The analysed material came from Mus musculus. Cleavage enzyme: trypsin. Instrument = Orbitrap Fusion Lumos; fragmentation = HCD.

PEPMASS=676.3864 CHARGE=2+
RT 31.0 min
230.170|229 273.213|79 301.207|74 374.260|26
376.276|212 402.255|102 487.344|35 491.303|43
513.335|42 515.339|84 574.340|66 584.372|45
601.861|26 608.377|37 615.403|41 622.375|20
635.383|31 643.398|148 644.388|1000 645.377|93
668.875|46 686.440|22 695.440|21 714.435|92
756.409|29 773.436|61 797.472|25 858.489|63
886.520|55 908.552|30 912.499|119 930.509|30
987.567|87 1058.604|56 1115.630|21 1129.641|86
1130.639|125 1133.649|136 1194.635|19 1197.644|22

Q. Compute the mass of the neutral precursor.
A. The m/z less the proton mass (1.00728), all multiplied by 2, is 1350.758 Da.

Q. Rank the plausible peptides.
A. (tmt)-ATLQAM(ox)DK(tmt) (prob. 0.99)

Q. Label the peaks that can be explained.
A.
644.388 prec-CH4SO++
230.170 intact tag
376.276 y1
643.398 b4
912.499 b7-CH4SO
402.255 b2
645.377 y4-CH4SO
714.435 b5
987.567 y7-CH4SO
515.339 b3
273.213 a1
301.207 b1
574.340 y3-CH4SO
773.436 y5-CH4SO
886.520 y6-CH4SO
491.303 y2
615.403 a4
487.344 a3
374.260 a2
797.472 b6-CH4SO
686.440 a5

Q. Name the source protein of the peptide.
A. Kynurenine--oxoglutarate transaminase 1 (Kyat1, Q8BTY1), residues 406 to 413.

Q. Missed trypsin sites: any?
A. Missed sites: 0.

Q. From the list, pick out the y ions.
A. y1 and y2.